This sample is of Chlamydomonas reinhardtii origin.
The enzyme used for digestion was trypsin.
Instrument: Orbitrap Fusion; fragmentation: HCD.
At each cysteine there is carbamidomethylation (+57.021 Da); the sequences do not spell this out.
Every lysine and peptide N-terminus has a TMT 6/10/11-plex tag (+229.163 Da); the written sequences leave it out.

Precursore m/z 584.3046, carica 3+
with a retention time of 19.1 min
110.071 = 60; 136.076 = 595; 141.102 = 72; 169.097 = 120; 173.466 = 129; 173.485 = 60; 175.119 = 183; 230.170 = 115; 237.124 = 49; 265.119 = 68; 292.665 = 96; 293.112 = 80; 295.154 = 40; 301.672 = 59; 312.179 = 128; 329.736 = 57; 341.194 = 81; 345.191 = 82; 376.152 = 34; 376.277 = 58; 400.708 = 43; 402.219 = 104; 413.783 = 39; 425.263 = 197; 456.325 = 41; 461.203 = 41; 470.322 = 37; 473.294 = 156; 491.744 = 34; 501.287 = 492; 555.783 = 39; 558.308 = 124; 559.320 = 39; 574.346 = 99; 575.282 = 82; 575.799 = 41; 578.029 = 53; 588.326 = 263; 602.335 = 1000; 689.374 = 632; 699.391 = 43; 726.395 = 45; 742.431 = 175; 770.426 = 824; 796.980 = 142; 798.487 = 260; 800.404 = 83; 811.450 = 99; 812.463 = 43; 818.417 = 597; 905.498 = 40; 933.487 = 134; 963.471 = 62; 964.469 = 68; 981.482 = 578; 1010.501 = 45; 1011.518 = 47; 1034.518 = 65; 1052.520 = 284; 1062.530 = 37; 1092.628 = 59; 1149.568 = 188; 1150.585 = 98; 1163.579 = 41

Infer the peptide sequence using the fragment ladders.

The neutral mass calculated from the precursor m/z 584.3046 and charge 3+ is 1749.892 Da.

y-ion series, C-terminus onward, starting at 19.018 (water plus a proton):
y1 175.119: +156.101 = R
y2 312.179: +137.060 = H
y3 425.263: +113.084 = L/I
y4 588.326: +163.063 = Y
y5 689.374: +101.048 = T
y6 818.417: +129.043 = E
y7 981.482: +163.065 = Y
y8 1052.520: +71.038 = A
y9 1149.568: +97.048 = P
MH+ - last y ion: 601.33 = a mass that would fit W + W, after taking off the terminal +229.16

b series, read from the N-terminus, starting from a proton (1.007):
b2 402.219: +401.212 = a gap, perhaps D + G, after taking off the terminal +229.16
b3 501.287: +99.068 = V
b4 602.335: +101.048 = T
b5 699.391: +97.056 = P
b6 770.426: +71.035 = A
b7 933.487: +163.061 = Y
b8 1062.530: +129.043 = E
b9 1163.579: +101.049 = T

Partial sequence: <401.212>VTPAYETYLHR. Leu and Ile weigh the same, so both are written L.

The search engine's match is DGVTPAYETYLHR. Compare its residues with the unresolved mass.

Gap 401.212 -> [TMT6plex]-DG (401.211)
The peptide's calculated mass is 1749.889 Da.

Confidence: firm, 99%
Fragment matches: H immonium at 110.07, Y immonium at 136.08, int(PA-CO) at 141.10, int(PA) at 169.10, y1 at 175.12, intact tag at 230.17, int(TY-CO) at 237.12, int(TY) at 265.12, int(YE) at 293.11, y2-NH3 at 295.15, y2 at 312.18, y6-H2O²⁺ at 400.71, b2 at 402.22, y3 at 425.26, int(PAYE) at 461.20, a3 at 473.29, b3 at 501.29, y4 at 588.33, b4 at 602.34, y5 at 689.37, b5 at 699.39, a6 at 742.43, b6 at 770.43, y6-H2O at 800.40, y6 at 818.42, a7 at 905.50, b7 at 933.49, y7-H2O at 963.47, y7-H2O M+1 at 964.47, y7 at 981.48, y8 at 1052.52, b8 at 1062.53, y9 at 1149.57, b9 at 1163.58